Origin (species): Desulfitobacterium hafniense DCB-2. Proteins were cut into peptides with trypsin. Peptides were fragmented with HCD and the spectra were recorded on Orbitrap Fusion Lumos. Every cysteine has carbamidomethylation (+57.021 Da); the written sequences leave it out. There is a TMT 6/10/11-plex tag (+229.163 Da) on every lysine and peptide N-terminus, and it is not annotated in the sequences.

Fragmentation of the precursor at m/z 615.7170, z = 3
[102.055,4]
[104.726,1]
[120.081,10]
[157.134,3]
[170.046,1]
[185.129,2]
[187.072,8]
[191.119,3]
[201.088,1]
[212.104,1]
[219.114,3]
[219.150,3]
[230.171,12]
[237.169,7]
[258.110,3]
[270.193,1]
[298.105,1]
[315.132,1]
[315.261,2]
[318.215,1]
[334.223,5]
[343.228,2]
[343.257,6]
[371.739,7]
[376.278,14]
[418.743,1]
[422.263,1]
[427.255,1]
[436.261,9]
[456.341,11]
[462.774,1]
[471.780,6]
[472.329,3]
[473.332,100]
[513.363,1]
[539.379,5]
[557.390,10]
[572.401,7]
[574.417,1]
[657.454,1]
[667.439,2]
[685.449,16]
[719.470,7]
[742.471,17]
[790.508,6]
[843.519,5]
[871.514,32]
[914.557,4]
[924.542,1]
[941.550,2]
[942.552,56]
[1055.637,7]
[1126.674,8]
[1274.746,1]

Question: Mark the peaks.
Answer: Imm-E at 102.055, Imm-F at 120.081, int. AI-CO at 157.134, int. AI at 185.129, int. GE at 187.072, int. AF-CO at 191.119, int. EA at 201.088, int. AF at 219.114, whole tag at 230.171, y2(2+) at 237.169, int. GEA at 258.110, int. QGE at 315.132, a1 at 315.261, b1 at 343.257, y1 at 376.278, b2 at 456.341, y2 at 473.332, b3-H2O at 539.379, b3 at 557.390, y3 at 572.401, a4 at 657.454, b4-H2O at 667.439, b4 at 685.449, y4 at 719.470, b5 at 742.471, y5 at 790.508, a6 at 843.519, b6 at 871.514, a7 at 914.557, b7-H2O at 924.542, b7 at 942.552, b8 at 1055.637, b9 at 1126.674

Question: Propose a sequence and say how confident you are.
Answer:
1) ILTQGEAIAFVPK - 99%

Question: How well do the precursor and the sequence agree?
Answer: Theoretical m/z 615.7132; mass error +6.2 ppm.

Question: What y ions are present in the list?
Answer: y1, y2, y3, y4 and y5.

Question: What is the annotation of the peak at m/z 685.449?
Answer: The m/z 685.449 peak is b4, meaning the first 4 residues (ILTQ), charge 1+.

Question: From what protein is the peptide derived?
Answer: Transcriptional regulator, LysR family (Dhaf_4911, B8G0G9), residues 232 to 244.